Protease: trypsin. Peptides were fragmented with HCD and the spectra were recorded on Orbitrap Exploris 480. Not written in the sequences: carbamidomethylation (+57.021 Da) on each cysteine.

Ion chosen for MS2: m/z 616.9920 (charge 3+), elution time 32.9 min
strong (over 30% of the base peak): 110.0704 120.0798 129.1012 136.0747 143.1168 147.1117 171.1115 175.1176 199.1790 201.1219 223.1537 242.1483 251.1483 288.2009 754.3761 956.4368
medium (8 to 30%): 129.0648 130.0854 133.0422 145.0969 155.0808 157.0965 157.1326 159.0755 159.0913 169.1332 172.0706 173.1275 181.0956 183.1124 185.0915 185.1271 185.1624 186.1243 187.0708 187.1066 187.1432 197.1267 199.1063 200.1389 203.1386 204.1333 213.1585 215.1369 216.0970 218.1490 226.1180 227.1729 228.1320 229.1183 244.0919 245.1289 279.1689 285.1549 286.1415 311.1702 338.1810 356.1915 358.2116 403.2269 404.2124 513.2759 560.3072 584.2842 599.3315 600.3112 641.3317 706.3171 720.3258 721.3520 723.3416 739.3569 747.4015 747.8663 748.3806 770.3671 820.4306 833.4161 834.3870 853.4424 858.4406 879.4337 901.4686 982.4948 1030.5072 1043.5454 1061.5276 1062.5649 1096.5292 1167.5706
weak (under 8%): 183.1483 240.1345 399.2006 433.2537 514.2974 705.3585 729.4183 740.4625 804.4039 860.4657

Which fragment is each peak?
ion	m/z
y1 +R	175.12
y2 +L	288.20
y3 +D	403.23
y6 +HDV	754.38
y7 +V	853.44
y8 +E	982.49
y9 +N	1096.53
y13^2	747.87
y14^2 +I	804.40
b2 +GA	129.06
b3 +I	242.15
y13-17^2	739.36
internal ING	285.15
H immonium	110.07

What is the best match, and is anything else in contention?
* GAIINGNLNEVHDVDLR	0.99

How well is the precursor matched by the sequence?
The m/z calculates to 616.9903, so the error is +2.8 ppm.

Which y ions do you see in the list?
y1, y2, y3, y6, y7, y8, y9, y13 and y14.